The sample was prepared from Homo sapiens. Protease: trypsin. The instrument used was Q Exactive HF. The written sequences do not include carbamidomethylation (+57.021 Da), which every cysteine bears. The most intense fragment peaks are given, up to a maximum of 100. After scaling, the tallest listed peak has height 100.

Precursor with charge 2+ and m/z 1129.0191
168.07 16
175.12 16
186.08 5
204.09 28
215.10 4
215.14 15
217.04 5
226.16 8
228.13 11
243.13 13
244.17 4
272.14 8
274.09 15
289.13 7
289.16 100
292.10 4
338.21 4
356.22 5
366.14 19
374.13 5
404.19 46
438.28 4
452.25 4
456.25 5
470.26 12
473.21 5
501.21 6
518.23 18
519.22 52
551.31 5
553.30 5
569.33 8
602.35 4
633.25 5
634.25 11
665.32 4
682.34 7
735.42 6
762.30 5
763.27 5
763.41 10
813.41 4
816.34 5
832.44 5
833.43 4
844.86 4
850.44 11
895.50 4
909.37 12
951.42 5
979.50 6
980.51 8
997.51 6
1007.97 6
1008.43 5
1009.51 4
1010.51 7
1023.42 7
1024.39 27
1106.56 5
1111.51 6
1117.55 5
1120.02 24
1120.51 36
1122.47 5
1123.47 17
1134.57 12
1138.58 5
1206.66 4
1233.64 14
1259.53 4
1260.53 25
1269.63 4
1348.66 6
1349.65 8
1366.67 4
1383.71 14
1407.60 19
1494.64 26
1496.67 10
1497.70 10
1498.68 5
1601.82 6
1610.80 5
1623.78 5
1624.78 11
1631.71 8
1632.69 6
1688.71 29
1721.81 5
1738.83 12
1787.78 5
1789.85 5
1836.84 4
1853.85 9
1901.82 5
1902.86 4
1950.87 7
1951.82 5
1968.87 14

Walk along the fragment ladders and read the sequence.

The precursor ion at m/z 1129.0191 carries charge 2+, so its neutral mass is 2256.024 Da.

y fragments, read from the C-terminus, starting with one water and one proton (19.018):
y1 175.12: +156.10 = R
y2 289.16: +114.04 = N
y3 404.19: +115.03 = D
y4 518.23: +114.04 = N
y5 633.25: +115.02 = D
y6 762.30: +129.05 = E
y7 909.37: +147.07 = F
y8 1024.39: +115.02 = tentatively D
y9 1123.47: +99.08 = V
y10 1260.53: +137.06 = H
y11 1407.60: +147.07 = F
y12 1494.64: +87.04 = S
y13 1631.71: +137.07 = H
y14 1688.71: +57.00 = G
y15 1787.78: +99.07 = V
y16 1901.82: +114.04 = N
From the last y ion up to MH+: 355.21 = a stretch that the mass alone does not identify

Reading the b ions from the N-terminus, with a proton (1.007) as the start:
b2 243.13: +242.12 = a gap that fits E + L/I, or K + N (order open)
b3 356.22: +113.09 = L/I
b4 470.26: +114.04 = N
b5 569.33: +99.07 = V
b7 763.41: +194.08 = a gap that fits G + H (order open)
b8 850.44: +87.03 = S
b9 997.51: +147.07 = F
b10 1134.57: +137.06 = H
b11 1233.64: +99.07 = V
b12 1348.66: +115.02 = tentatively D
b14 1624.78: +276.12 = a gap that fits E + F (order open)
b16 1853.85: +229.07 = a gap that fits D + N (order open)
b17 1968.87: +115.02 = D
Gap between the last b ion and the whole peptide (MH+, less water): 270.15 = a gap that fits N + R (order open)

These steps get as far as [gap 242.12]LNVGHSFHV[gap 115.02]FEDNDNR, leaving the gaps open. L stands for leucine or isoleucine, which have the same mass.

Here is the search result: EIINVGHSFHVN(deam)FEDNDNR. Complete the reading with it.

EI accounts for the 242.12 gap (calc. 242.127).
N(deam) accounts for the 115.02 gap (calc. 115.027).
Its calculated mass is 2256.020 Da, and the precursor gives 2256.024.

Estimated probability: 95%
Fragment ions: 289.16 y2, 404.19 y3, 1120.51 p-NH3^2, 1688.71 y14, 1024.39 y8, 1494.64 y12, 1260.53 y10, 1120.02 p-H2O^2, 1407.60 y11, 518.23 y4, 1123.47 y9, 175.12 y1, 215.14 a2, 1968.87 b17, 1233.64 b11, 243.13 b2, 470.26 b4, 909.37 y7, 1134.57 b10, 228.13 int IN, 1624.78 b14, 850.44 b8, 763.41 b7, 1853.85 b16, 272.14 y2-NH3, 1631.71 y13, 569.33 b5, 1950.87 b17-H2O, 1348.66 b12, 735.42 a7, 1007.97 y17^2, 997.51 b9, 979.50 b9-H2O, 501.21 y4-NH3, 1787.78 y15, 951.42 y16^2, 1901.82 y16, 832.44 b8-H2O, 356.22 b3, 551.31 b5-H2O, 1721.81 b15-H2O, 633.25 y5, 762.30 y6, 816.34 y13^2, 1951.82 b17-NH3, 1117.55 b10-NH3, 844.86 y14^2, 338.21 b3-H2O, 215.10 int VN(deam), 452.25 b4-H2O, 1836.84 b16-NH3, 833.43 b8-NH3